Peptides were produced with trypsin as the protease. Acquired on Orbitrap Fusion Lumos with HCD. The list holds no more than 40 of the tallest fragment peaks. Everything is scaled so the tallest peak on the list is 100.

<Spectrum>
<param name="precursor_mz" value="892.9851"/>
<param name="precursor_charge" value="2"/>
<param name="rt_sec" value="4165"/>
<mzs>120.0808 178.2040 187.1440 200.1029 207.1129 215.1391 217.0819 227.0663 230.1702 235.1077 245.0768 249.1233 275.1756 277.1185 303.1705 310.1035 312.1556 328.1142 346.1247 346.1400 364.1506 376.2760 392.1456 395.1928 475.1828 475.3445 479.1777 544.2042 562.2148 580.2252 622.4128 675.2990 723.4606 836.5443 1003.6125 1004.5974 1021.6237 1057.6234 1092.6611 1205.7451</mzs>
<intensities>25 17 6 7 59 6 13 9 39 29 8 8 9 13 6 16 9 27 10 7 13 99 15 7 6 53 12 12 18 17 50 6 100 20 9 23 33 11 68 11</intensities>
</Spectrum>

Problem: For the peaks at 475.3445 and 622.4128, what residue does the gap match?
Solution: They sit 147.0683 apart, and that matches phenylalanine (F) (residue mass 147.0684).

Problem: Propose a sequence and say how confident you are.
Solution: SFEDTIAQGITFVK(tmt) - firm

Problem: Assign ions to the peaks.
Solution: 120.08 -> imm(F) | 187.14 -> int(TI-CO) | 200.10 -> int(AQ) | 207.11 -> a2+ | 215.14 -> int(TI) | 217.08 -> int(DT) | 227.07 -> int(ED-H2O) | 230.17 -> tag ion | 235.11 -> b2+ | 245.08 -> int(ED) | 249.12 -> int(TF) | 277.12 -> int(FE) | 328.11 -> int(EDT-H2O) | 346.12 -> int(EDT) | 346.14 -> b3-H2O+ | 364.15 -> b3+ | 376.28 -> y1+ | 392.15 -> int(FED) | 475.34 -> y2+ | 479.18 -> b4+ | 562.21 -> b5-H2O+ | 580.23 -> b5+ | 622.41 -> y3+ | 675.30 -> b6-H2O+ | 723.46 -> y4+ | 836.54 -> y5+ | 1003.61 -> y7-H2O+ | 1004.60 -> y7-NH3+ | 1021.62 -> y7+ | 1092.66 -> y8+ | 1205.75 -> y9+

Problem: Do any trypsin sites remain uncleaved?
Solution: No site was missed.